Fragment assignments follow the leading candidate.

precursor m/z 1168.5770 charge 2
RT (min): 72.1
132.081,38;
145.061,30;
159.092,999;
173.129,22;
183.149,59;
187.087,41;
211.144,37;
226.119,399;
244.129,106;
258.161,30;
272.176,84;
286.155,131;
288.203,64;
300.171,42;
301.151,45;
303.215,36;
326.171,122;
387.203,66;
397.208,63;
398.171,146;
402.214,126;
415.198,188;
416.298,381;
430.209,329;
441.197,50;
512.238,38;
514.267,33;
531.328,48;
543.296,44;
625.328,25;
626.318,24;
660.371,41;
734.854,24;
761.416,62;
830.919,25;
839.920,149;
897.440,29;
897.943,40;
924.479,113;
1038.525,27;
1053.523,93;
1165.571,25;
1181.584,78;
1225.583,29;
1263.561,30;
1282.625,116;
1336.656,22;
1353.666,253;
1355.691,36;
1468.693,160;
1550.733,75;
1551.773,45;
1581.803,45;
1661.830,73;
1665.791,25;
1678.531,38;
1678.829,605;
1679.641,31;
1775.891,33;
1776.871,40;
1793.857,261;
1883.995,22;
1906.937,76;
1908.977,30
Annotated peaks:
immonium W 159.092
y14 1678.829
b2-H2O 226.119
y3 416.298
b3 430.209
y15 1793.857
y11 1353.666
internal WID 415.198
y12 1468.693
y14²⁺ 839.920
internal VW 286.155
a3 402.214
internal IDP 326.171
y10 1282.625
y7 924.479
b2 244.129
y8 1053.523
internal WI-CO 272.176
y9 1181.584
y16 1906.937
internal PLDA 397.208
y6 761.416
internal PL-CO 183.149
internal DPLD 441.197
y4 531.328
internal ATQ 301.151
b4 543.296
internal WI 300.171
y5 660.371
y15²⁺+i 897.943
internal PL 211.144
y2 303.215
internal VWID 514.267
b1 145.061
internal VW-CO 258.161
y15²⁺ 897.440
y14-H2O²⁺ 830.919
y12²⁺ 734.854
internal PLDATQ 626.318
Possible identities:
1. (carb)-TVWIDPLDATQEYTEDLRK | very strong, 99%
Formula: C103H158N26O36
Calculated monoisotopic mass: 2335.1332 Da
Precursor error: +2.7 ppm
Protein match: Golgi-resident adenosine 3',5'-bisphosphate 3'-phosphatase (BPNT2, Q9NX62)

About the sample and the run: The biological material was derived from Homo sapiens. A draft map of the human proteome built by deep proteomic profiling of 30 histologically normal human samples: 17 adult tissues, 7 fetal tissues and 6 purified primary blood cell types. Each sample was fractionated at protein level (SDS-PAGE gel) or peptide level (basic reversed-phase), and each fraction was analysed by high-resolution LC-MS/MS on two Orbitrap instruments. Sample conditions: clinical group: histologically normal; time: adult; material: monocytes; extract: basic reversed-phase peptide fractionation; method: basic reversed-phase fractionation, LTQ Orbitrap Elite; fraction: 10. Frag. method: HCD.